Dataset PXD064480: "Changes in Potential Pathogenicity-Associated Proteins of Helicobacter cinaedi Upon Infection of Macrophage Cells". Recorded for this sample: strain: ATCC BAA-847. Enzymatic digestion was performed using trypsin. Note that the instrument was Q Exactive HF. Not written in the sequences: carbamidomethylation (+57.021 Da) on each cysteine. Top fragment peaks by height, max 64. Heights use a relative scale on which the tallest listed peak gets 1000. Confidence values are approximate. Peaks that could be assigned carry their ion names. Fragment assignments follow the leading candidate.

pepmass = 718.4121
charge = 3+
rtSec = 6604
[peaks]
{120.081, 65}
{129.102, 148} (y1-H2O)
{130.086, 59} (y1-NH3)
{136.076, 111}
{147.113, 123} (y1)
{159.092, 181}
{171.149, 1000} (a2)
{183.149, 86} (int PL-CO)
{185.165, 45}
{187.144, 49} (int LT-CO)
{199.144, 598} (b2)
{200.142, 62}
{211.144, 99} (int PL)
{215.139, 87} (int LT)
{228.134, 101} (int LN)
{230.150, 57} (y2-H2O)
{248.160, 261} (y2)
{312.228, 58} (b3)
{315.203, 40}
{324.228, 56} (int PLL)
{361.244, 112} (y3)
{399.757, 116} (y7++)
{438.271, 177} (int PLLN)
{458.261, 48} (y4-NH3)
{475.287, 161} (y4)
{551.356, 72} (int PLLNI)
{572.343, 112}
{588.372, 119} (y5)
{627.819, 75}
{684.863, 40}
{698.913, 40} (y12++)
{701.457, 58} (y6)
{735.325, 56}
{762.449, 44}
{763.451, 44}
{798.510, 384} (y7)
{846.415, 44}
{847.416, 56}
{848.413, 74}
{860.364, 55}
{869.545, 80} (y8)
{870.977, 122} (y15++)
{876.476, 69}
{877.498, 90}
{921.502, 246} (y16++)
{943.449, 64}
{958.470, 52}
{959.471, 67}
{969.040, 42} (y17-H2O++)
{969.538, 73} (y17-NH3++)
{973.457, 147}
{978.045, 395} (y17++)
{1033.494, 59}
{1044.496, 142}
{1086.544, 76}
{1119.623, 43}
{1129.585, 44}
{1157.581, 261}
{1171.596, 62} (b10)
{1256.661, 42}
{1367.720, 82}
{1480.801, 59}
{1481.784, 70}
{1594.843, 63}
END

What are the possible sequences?
VVLTTQDREELAPLLNITK [near certain, 99%]

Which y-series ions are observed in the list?
y1, y2, y3, y4, y5, y6, y7, y8, y12, y15, y16 and y17.